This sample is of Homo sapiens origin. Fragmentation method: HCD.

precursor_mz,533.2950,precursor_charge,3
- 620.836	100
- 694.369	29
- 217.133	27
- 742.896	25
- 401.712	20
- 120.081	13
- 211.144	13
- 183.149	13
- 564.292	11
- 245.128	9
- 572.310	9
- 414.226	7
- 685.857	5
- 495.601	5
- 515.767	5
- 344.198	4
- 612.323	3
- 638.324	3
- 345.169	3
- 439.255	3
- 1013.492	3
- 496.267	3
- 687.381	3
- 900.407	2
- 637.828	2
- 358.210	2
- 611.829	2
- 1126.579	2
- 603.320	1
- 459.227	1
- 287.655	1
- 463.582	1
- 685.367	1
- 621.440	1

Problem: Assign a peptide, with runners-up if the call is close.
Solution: LPFPIIDDRNREL [almost certain, 99%]

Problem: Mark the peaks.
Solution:
  120.081 immonium F
  183.149 a2
  211.144 b2
  217.133 int. PF-CO
  245.128 int. PF
  344.198 y5²⁺
  358.210 b3
  401.712 y6²⁺
  414.226 y10³⁺
  439.255 int. PIID
  459.227 y7²⁺
  495.601 y12³⁺
  515.767 y8²⁺
  572.310 y9²⁺
  611.829 y10-H2O²⁺
  612.323 y10-NH3²⁺
  620.836 y10²⁺
  685.367 y11-H2O²⁺
  685.857 y11-NH3²⁺
  694.369 y11²⁺
  742.896 y12²⁺
  1013.492 y8-NH3
  1126.579 y9-NH3